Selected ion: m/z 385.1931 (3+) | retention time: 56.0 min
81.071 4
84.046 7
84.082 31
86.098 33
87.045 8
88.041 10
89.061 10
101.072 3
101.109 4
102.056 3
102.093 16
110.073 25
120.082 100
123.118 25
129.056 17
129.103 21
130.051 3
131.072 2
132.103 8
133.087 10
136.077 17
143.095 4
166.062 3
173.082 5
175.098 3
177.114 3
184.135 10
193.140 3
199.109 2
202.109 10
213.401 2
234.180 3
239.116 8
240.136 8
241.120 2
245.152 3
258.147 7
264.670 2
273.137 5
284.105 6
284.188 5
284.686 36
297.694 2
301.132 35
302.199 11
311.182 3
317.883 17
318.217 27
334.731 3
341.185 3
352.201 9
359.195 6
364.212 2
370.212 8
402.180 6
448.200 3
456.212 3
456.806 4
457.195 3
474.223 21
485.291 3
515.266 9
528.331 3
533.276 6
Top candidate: KETDFYHTL [99%]
Modifications: none | Backbone bonds with an ion: 6 of 8 | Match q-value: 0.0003 | Protein match: Disks large homolog 5 (DLG5, Q8TDM6) | Location: 221-229 | Organism: Homo sapiens | Measured neutral mass: 1152.557 Da | Residues the ladder does not order: K1-E2, H7-T8
Ion assignments: 120.082 (Imm-F); 301.132 (int(YH)); 86.098 (Imm-L/I); 84.082 (Imm-K-17); 110.073 (Imm-H); 474.223 (b4); 136.077 (Imm-Y); 88.041 (Imm-D); 352.201 (y3-18); 515.266 (y4-18); 240.136 (b2-18); 370.212 (y3); 239.116 (int(HT)); 132.103 (y1); 84.046 (Imm-E-18); 258.147 (b2); 359.195 (b3); 533.276 (y4); 402.180 (int(YHT)); 273.137 (int(YH-28)); 101.109 (a1); 456.212 (b4-18); 341.185 (b3-18); 102.056 (Imm-E); 448.200 (int(FYH)); 457.195 (b4-17); 241.120 (b2-17)

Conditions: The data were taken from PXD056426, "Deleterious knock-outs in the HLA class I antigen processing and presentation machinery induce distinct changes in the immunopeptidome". The sample material stems from Homo sapiens. Experimental condition: strain: HAP1; material: cultured cells; extract: HLA class I immunopeptides (W6/32 immunoprecipitation). Undigested sample; no protease applied. Fragmentation by HCD; spectra measured on Q Exactive HF.